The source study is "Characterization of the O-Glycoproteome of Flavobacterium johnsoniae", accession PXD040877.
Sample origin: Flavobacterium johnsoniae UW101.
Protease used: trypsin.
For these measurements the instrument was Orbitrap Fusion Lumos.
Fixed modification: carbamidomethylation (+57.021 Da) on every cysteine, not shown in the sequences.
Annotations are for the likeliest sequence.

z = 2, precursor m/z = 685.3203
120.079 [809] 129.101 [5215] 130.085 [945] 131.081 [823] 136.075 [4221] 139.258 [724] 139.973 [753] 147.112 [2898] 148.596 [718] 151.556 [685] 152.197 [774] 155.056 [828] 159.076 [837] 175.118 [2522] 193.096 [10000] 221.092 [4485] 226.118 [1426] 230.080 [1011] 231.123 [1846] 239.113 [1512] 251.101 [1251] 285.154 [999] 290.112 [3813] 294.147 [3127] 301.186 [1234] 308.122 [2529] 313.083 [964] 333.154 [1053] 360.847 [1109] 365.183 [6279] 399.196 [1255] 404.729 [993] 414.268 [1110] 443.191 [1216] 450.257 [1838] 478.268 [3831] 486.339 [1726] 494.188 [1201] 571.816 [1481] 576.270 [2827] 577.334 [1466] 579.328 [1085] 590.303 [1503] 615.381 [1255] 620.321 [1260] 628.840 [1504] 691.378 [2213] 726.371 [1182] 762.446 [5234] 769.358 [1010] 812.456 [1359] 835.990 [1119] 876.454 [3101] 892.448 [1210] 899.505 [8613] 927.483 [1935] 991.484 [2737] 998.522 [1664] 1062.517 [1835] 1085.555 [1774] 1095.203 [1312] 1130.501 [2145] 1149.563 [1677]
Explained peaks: 147.112 (y_1) | 294.147 (y_2) | 365.183 (y_3) | 478.268 (y_4) | 577.334 (y_5) | 691.378 (y_6) | 876.454 (y_8) | 991.484 (y_9) | 1062.517 (y_10) | 221.092 (b_2) | 308.122 (b_3) | 494.188 (b_5) | 129.101 (y_1-H2O) | 130.085 (y_1-NH3) | 301.186 (y_3-CH4SO) | 414.268 (y_4-CH4SO) | 812.456 (y_8-CH4SO) | 927.483 (y_9-CH4SO) | 998.522 (y_10-CH4SO) | 1085.555 (y_11-CH4SO) | 290.112 (b_3-H2O) | 193.096 (a_2) | 131.081 (int. SA-CO) | 159.076 (int. SA) | 251.101 (int. YS) | 285.154 (int. ANV) | 399.196 (int. NANV) | 136.075 (Y immonium)
Suggested sequence: GYSADNANVLAM[+15.9949]K
Conf.: 99%
Precursor mass error: -6.1 ppm
Measured neutral mass: 1368.626 Da
Residues whose order the peaks leave open: G1-Y2, N6-A7